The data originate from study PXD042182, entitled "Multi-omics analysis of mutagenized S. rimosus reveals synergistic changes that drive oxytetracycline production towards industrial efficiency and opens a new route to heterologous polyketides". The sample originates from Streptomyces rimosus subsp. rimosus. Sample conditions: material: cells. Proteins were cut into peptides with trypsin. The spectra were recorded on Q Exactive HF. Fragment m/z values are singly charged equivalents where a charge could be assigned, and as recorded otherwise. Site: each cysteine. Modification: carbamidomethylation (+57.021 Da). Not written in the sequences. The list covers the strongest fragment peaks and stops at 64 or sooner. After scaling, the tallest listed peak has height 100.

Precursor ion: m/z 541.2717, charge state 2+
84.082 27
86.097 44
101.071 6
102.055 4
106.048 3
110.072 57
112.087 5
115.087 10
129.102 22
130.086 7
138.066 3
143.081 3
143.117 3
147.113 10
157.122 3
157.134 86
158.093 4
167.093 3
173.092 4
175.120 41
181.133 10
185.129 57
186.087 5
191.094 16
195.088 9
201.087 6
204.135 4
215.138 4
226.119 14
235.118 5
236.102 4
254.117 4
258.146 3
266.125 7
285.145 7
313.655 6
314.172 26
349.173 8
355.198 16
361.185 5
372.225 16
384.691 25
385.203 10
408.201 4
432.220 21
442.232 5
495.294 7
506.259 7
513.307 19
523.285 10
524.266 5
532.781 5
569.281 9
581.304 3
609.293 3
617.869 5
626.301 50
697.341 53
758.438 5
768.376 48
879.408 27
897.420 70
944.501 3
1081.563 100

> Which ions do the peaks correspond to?
a2 = 157.134, y9 = 897.420, imm H = 110.072, b2 = 185.129, y7 = 697.341, y6 = 626.301, y8 = 768.376, imm L/I = 86.097, y1 = 175.120, y9-H2O = 879.408, b3 = 314.172, y8^2+ = 384.691, y4 = 432.220, AA-CO internal = 115.087, y5 = 569.281, GH internal = 195.088, y7^2+ = 349.173, AGH internal = 266.125, y5^2+ = 285.145, y6^2+ = 313.655, EA internal = 201.087, imm R-NH3 = 112.087, y3 = 361.185, y1-NH3 = 158.093, EA-CO internal = 173.092, imm E = 102.055, AA internal = 143.081, GH-CO internal = 167.093

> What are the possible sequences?
ALEAAGHAADR - secure